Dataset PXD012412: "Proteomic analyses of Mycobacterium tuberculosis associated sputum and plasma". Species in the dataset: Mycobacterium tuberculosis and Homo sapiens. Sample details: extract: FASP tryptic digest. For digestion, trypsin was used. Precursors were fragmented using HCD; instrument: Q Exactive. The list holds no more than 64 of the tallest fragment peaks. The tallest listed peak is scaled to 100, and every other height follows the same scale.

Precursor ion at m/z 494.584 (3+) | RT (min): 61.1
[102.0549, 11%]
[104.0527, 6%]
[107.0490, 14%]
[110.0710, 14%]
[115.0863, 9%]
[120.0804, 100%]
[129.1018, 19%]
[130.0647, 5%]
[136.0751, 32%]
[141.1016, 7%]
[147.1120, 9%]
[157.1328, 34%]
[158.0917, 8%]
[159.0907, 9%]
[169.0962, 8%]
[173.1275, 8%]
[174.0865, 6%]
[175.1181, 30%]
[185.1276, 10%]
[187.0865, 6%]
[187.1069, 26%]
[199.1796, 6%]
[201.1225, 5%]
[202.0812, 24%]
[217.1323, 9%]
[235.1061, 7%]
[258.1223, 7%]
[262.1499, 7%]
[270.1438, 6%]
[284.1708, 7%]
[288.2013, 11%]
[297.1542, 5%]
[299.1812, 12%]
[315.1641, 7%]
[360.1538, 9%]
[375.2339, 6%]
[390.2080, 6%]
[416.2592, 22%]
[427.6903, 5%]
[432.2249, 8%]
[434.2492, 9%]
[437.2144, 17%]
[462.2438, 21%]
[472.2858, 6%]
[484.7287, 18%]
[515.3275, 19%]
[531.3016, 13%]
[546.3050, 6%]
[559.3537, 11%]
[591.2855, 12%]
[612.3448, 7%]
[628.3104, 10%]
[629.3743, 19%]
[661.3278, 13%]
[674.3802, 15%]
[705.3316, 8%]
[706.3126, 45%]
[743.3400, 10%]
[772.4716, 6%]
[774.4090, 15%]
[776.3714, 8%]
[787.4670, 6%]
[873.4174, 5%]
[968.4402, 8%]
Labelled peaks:
y1 175.1181
y2 288.2013
y3 416.2592
y4 515.3275
y5 629.3743
b3 299.1812
b4 462.2438
b5 591.2855
b6 706.3126
y1-NH3 158.0917
y5-NH3 612.3448
a4 434.2492
immonium E 102.0549
immonium F 120.0804
immonium Y 136.0751
First choice: RAAYEDFNVQLR [99%]
Modifications: none
Molecular formula: C65H100N20O20
From protein: Mucin-5B (MUC5B, Q9HC84)
Position in protein: 108-119
Protein's organism: Homo sapiens
Residues whose order the peaks leave open: R1-A3